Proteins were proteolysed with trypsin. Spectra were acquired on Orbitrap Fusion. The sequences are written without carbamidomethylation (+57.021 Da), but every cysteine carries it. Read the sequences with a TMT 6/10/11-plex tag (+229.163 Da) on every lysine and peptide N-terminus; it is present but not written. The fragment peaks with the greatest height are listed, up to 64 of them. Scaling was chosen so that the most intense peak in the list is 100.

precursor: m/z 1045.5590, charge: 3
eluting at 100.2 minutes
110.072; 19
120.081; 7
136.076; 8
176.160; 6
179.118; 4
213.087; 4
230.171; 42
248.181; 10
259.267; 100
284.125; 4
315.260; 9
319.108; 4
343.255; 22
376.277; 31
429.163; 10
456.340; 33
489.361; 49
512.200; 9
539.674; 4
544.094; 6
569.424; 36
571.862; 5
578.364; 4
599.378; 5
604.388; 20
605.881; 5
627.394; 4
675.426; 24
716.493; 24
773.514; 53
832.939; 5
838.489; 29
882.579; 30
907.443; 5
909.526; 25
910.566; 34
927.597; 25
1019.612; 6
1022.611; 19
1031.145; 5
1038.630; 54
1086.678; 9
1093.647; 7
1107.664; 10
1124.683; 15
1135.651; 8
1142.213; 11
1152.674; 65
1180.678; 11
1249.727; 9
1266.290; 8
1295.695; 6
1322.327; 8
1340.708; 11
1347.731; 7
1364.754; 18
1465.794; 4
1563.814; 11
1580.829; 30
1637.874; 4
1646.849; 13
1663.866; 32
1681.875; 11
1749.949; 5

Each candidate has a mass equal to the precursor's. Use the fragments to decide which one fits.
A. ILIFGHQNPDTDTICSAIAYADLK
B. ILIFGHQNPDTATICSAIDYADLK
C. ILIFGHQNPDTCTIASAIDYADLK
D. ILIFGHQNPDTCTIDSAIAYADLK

Candidate A. How many b and y ions match? 23 for A, 17 for B, 17 for C and 21 for D.

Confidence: almost certain, 99%
Fragment assignments: 376.277 y1 | 489.361 y2 | 604.388 y3 | 675.426 y4 | 838.489 y5 | 909.526 y6 | 1022.611 y7 | 1093.647 y8 | 1180.678 y9 | 1340.708 y10 | 343.255 b1 | 456.340 b2 | 569.424 b3 | 716.493 b4 | 773.514 b5 | 910.566 b6 | 1038.630 b7 | 1152.674 b8 | 1249.727 b9 | 1364.754 b10 | 1465.794 b11 | 1580.829 b12 | 1681.875 b13 | 1135.651 b8-NH3 | 1347.731 b10-NH3 | 1563.814 b12-NH3 | 1663.866 b13-H2O | 315.260 a1 | 882.579 a6 | 1124.683 a8 | 213.087 internal PD | 319.108 internal CSA | 429.163 internal PDTD | 110.072 immonium H | 120.081 immonium F | 136.076 immonium Y | 230.171 intact tag